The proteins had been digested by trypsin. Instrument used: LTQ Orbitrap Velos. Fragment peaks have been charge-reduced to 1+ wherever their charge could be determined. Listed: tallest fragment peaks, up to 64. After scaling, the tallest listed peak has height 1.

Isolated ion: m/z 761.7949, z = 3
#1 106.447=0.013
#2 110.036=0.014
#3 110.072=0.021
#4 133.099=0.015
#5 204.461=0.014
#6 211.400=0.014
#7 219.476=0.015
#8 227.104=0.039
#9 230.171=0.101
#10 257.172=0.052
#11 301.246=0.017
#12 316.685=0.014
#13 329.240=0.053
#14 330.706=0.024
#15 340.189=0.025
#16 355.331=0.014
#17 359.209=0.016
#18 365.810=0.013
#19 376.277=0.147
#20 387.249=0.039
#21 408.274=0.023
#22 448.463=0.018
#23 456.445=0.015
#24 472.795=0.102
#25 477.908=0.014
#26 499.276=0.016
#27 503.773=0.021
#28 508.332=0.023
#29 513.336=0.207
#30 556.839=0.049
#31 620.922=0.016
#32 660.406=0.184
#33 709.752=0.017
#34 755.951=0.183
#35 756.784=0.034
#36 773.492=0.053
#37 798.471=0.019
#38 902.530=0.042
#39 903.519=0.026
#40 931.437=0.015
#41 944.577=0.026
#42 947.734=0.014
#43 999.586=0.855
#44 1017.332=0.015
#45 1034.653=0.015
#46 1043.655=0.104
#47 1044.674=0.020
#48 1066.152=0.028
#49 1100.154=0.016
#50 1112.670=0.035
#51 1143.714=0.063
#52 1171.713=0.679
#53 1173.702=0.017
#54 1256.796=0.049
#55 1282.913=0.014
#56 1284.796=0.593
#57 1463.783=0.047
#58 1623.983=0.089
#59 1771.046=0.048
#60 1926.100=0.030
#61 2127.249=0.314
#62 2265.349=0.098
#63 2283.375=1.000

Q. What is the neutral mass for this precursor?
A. Multiplying (m/z − 1.00728) by 3 gives a neutral mass of 2282.363 Da.

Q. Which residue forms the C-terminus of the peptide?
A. Lysine, i.e. K.

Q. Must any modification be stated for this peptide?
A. Yes; a TMT 6/10/11-plex tag on the N-terminus, a TMT 6/10/11-plex tag on K2 and a TMT 6/10/11-plex tag on K13.

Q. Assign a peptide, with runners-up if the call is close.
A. (+229.16)-EK(+229.16)VEVQLPELFHK(+229.16) (prob. 99%)

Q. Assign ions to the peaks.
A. 376.277 y1; 513.336 y2; 257.172 y2(2+); 660.406 y3; 330.706 y3(2+); 773.492 y4; 387.249 y4(2+); 902.530 y5; 999.586 y6; 1112.670 y7; 556.839 y7(2+); 408.274 b3(2+); 944.577 b4; 472.795 b4(2+); 1043.655 b5; 1171.713 b6; 1284.796 b7; 755.951 b9(2+); 1623.983 b10; 1771.046 b11; 1143.714 a6; 1256.796 a7; 2283.375 precursor; 227.104 internal-PE; 340.189 internal-LPE; 110.072 imm. H; 230.171 tag ion

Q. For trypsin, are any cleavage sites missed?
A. Yes: after K2 (1 in all).

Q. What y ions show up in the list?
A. y1, y2, y3, y4, y5, y6 and y7.